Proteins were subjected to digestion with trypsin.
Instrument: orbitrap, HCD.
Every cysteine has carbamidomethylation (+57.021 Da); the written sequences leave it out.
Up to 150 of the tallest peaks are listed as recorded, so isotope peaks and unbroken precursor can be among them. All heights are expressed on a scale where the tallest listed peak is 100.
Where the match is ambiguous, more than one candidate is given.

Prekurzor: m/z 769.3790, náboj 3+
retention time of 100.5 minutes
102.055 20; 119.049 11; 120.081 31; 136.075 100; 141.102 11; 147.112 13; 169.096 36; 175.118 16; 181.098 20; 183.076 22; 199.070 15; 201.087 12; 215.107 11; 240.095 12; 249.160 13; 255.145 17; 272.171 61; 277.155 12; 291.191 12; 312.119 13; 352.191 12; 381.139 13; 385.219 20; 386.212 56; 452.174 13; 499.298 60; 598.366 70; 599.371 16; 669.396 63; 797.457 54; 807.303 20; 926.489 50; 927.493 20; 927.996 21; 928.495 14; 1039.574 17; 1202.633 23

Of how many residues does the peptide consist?
21 residues.

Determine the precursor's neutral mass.
Computed: 2305.115 Da. Method: (m/z − 1.00728) × 3.

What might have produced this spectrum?
EAESAFGDPTVYLEQAVINPR
How sure: near certain

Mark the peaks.
175.118 (y1+); 272.171 (y2+); 386.212 (y3+); 499.298 (y4+); 598.366 (y5+); 669.396 (y6+); 797.457 (y7+); 926.489 (y8+); 1039.574 (y9+); 1202.633 (y10+); 201.087 (b2+); 807.303 (b8+); 255.145 (y2-NH3+); 183.076 (b2-H2O+); 312.119 (b3-H2O+); 102.055 (a1+); 249.160 (int YL-CO); 277.155 (int YL); 120.081 (immonium F); 136.075 (immonium Y); 599.371 (y5+ isotope); 927.493 (y8+ isotope); 928.495 (y8+ 2nd isotope)

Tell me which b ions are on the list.
b2 and b8.

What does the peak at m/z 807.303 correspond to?
The annotation at m/z 807.303 is b8+, which stands for the first 8 residues (EAESAFGD), charge 1+.

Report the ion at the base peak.
m/z 136.075 is immonium Y: the immonium ion of tyrosine.

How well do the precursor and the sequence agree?
Theoretical m/z = 769.3815, thus error = -3.2 ppm.